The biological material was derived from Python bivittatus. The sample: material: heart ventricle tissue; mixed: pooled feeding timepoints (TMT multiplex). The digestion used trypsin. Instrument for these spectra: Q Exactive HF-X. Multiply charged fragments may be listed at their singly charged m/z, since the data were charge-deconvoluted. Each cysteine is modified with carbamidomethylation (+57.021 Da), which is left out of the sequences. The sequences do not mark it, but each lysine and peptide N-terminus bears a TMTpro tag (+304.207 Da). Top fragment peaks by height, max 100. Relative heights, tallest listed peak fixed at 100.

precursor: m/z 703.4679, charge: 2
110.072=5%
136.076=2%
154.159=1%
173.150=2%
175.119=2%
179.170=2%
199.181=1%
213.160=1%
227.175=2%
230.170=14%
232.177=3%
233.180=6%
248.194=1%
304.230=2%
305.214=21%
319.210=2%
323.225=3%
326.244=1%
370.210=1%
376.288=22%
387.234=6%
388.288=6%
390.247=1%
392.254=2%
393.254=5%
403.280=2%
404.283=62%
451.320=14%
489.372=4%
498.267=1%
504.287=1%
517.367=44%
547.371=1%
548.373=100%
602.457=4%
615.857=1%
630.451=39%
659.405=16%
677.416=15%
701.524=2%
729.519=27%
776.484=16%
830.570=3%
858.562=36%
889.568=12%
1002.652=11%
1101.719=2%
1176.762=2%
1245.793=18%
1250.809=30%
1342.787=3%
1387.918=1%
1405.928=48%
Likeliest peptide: VIIVEPK, probability 99%
Modifications: only the fixed ones
Error: +0.8 ppm
Share of listed intensity explained: 80%
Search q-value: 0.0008
Measured neutral mass: 1404.921 Da
Stretches of unproven order: none
Assignments: 199.181 [int II-CO], 213.160 [int IV], 227.175 [int II], 305.214 [intact tag], 326.244 [int IIV], 376.288 [a1], 404.283 [b1], 451.320 [y1], 489.372 [a2], 517.367 [b2], 548.373 [y2], 602.457 [a3], 630.451 [b3], 659.405 [y3-H2O], 677.416 [y3], 701.524 [a4], 729.519 [b4], 776.484 [y4], 830.570 [a5], 858.562 [b5], 889.568 [y5], 1002.652 [y6], 1405.928 [prec]